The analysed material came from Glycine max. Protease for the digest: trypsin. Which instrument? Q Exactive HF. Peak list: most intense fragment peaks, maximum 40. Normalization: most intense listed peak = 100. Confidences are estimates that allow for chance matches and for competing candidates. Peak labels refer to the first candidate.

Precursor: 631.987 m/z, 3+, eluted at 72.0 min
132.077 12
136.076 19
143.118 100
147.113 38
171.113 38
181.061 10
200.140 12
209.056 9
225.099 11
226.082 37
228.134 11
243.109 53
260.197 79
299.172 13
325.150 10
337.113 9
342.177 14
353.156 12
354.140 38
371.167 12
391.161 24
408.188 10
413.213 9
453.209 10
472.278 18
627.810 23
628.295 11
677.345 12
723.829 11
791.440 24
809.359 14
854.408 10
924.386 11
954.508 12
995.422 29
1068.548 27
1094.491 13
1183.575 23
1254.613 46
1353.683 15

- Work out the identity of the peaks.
  y1 +K (147.11), y2 +L (260.20), y4 +PD (472.28), y6 +YR (791.44), y7 +Y (954.51), y8 +N (1068.55), y9 +D (1183.58), y10 +A (1254.61), y10^2 (627.81), y11 +V (1353.68), y11^2 (677.35), b2 +AV (171.11), b3 +Q (299.17), b4 +N (413.21), a2 (143.12), VQ-CO internal (200.14), VQ internal (228.13), QN internal (243.11), VQN internal (342.18), QNQ internal (371.17), imm(Y) (136.08)

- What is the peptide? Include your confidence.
  AVQNQVADNYYRPDLK
Reliability: very strong

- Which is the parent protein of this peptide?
  Ribosomal eL28/Mak16 domain-containing protein (LOC100499963, I1M5E1), residues 100 to 115; number of other genes with the same peptide: 2.

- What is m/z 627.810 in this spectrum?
  m/z 627.810 represents y10^2, namely the last 10 residues (ADNYYRPDLK), charge 2+.

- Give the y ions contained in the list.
  y1, y2, y4, y6, y7, y8, y9, y10 and y11.